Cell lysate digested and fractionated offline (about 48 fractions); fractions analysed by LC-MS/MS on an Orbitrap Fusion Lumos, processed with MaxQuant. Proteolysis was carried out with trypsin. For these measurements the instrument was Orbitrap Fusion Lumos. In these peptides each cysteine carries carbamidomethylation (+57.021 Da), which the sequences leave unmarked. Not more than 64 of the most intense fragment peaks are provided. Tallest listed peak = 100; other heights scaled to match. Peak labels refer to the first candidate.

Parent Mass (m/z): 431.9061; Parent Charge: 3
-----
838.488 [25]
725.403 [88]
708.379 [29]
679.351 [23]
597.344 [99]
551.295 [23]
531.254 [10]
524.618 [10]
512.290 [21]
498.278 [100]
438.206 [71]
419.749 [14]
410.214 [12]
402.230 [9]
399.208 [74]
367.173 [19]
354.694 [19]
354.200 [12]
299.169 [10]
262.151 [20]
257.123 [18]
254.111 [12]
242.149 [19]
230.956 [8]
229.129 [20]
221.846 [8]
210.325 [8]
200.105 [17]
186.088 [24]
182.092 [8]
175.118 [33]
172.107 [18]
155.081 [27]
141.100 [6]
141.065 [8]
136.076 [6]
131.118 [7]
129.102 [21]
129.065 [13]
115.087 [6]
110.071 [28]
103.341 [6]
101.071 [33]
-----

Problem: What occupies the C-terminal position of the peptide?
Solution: It is arginine (R).

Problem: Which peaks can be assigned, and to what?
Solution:
175.118: y1+
262.151: y2+
399.208: y3+
498.278: y4+
597.344: y5+
725.403: y6+
838.488: y7+
419.749: y7++
512.290: y10++
200.105: b2+
708.379: y6-NH3+
354.200: y6-H2O++
354.694: y6-NH3++
182.092: b2-H2O+
254.111: b3-NH3+
367.173: b5-H2O+
438.206: b6-H2O+
551.295: b7-H2O+
679.351: b8-H2O+
101.071: a1+
172.107: a2+
129.065: int(AG)
186.088: int(AGG)
242.149: int(LQ)
257.123: int(AAGG)
299.169: int(GGAL)
110.071: Imm-H

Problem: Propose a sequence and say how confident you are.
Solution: QAAGGALQVVHSR
Assignment confidence: 99%

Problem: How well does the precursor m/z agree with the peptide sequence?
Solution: The calculated m/z is 431.9056, so the error is +1.2 ppm.

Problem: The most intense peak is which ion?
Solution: Identity of m/z 498.278: y4+ - the last 4 residues (VHSR), charge 1+.

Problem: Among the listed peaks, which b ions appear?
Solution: b2.